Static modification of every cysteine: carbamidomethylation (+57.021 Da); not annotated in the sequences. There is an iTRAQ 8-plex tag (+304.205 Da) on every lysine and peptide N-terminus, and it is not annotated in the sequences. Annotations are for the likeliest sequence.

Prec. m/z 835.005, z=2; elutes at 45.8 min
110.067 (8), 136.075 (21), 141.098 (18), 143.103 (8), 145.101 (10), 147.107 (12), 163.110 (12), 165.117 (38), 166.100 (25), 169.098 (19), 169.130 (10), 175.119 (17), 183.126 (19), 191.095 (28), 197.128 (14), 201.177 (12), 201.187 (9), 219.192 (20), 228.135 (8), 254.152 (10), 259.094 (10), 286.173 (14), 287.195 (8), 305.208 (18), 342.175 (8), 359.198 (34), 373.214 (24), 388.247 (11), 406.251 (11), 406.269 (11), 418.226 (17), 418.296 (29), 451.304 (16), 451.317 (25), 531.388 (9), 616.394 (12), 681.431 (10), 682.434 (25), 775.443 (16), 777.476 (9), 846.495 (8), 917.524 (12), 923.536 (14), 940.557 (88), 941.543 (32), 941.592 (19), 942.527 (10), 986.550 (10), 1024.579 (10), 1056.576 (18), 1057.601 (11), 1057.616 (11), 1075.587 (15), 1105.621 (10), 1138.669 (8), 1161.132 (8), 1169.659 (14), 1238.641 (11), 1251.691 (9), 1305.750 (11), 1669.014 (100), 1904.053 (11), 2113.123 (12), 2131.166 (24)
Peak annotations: 136.075 is immonium Y | 418.296 is b1 | 451.317 is y1 | 531.388 is b2 | 777.476 is b4-H2O | 1105.621 is b6 | 1669.014 is p
Sequence: ILYTFYLK
Assignment confidence: 80%
Also possible: LLFGCPLLK [5%]
Different peptides fit this precursor.
Neutral mass: 1667.995 Da

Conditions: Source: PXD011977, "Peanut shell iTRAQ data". Material from Arachis hypogaea was analysed. Recorded for this sample: run type: fraction series; material: shell; extract: high-pH reversed-phase peptide fraction; itraq channels: mixed treatment conditions. Enzyme: trypsin. Data acquired on TripleTOF 5600.